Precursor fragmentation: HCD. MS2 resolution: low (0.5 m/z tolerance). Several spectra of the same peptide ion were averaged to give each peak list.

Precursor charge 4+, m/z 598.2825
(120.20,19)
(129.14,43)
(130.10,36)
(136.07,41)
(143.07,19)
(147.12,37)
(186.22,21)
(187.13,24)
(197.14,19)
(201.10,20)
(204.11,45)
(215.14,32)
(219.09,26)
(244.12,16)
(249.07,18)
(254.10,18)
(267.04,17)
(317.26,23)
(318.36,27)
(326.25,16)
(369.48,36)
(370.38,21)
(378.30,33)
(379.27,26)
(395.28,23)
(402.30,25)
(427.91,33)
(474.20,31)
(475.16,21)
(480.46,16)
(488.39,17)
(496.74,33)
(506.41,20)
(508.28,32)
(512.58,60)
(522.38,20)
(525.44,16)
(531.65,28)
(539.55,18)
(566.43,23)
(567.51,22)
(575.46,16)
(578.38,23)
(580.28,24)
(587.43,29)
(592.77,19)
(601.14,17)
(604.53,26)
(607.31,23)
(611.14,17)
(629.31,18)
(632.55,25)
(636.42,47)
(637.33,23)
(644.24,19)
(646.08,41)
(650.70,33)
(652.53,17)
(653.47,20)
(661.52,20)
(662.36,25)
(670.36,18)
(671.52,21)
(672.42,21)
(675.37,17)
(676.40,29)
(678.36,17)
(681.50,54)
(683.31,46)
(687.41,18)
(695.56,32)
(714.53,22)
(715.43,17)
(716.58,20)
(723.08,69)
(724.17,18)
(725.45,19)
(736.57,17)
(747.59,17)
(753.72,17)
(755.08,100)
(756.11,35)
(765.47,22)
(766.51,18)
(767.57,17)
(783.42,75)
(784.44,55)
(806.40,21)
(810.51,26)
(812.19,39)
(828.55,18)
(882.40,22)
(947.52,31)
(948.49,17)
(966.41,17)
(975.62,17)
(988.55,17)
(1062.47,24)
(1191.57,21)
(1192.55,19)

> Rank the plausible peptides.
LQHEQFVM[Oxidation]AVEDHDQSYLGK
Confidence in the match: 99%

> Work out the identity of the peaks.
imm. F = 120.20, y1-18 = 129.14, imm. Y = 136.07, y1 = 147.12, y2-17 = 187.13, y2 = 204.11, y3 = 317.26, y4 = 480.46, b4 = 508.28, b5 = 636.42, b5 iso1 = 637.33, y11^2 = 646.08, y6-17 = 678.36, y12^2 = 681.50, y6 = 695.56, y13^2 = 755.08, b6 = 783.42, y7 = 810.51, b7 = 882.40, y8 = 947.52, y8 iso1 = 948.49, y9 = 1062.47, y10 = 1191.57, y10 iso1 = 1192.55

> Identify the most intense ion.
That peak, m/z 755.08, is y13^2: the last 13 residues (MAVEDHDQSYLGK), charge 2+.

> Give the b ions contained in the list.
b4, b5, b6 and b7.

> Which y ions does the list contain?
y1, y2, y3, y4, y6, y7, y8, y9, y10, y11, y12 and y13.